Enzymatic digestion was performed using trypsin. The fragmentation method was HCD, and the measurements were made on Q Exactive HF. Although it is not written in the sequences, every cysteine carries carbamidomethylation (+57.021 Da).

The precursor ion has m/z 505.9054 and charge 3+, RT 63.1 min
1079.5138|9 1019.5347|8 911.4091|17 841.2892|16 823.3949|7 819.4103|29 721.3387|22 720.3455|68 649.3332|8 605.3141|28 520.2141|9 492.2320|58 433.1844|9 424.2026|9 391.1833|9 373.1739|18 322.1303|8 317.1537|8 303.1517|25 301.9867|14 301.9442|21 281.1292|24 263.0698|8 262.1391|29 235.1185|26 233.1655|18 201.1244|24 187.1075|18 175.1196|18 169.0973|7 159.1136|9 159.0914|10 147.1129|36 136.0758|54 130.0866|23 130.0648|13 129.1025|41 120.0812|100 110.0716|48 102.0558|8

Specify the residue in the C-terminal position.
Lysine [K].

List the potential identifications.
M[+15.9949]DPHSLVDLTEDK - near certain

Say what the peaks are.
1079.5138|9 [unassigned] 1019.5347|8 [y9] 911.4091|17 [unassigned] 841.2892|16 [unassigned] 823.3949|7 [unassigned] 819.4103|29 [y7] 721.3387|22 [unassigned] 720.3455|68 [y6] 649.3332|8 [internal-PHSLVD] 605.3141|28 [y5] 520.2141|9 [b5-CH4SO] 492.2320|58 [y4] 433.1844|9 [b4-CH4SO] 424.2026|9 [unassigned] 391.1833|9 [y3] 373.1739|18 [y3-H2O] 322.1303|8 [unassigned] 317.1537|8 [unassigned] 303.1517|25 [unassigned] 301.9867|14 [unassigned] 301.9442|21 [unassigned] 281.1292|24 [unassigned] 263.0698|8 [b2] 262.1391|29 [y2] 235.1185|26 [internal-PH] 233.1655|18 [unassigned] 201.1244|24 [internal-SL] 187.1075|18 [unassigned] 175.1196|18 [unassigned] 169.0973|7 [unassigned] 159.1136|9 [unassigned] 159.0914|10 [unassigned] 147.1129|36 [y1] 136.0758|54 [unassigned] 130.0866|23 [y1-NH3] 130.0648|13 [unassigned] 129.1025|41 [y1-H2O] 120.0812|100 [unassigned] 110.0716|48 [immonium H] 102.0558|8 [immonium E]

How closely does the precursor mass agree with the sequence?
Calculated m/z: 505.9047; error: +1.4 ppm.

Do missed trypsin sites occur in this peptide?
No, none.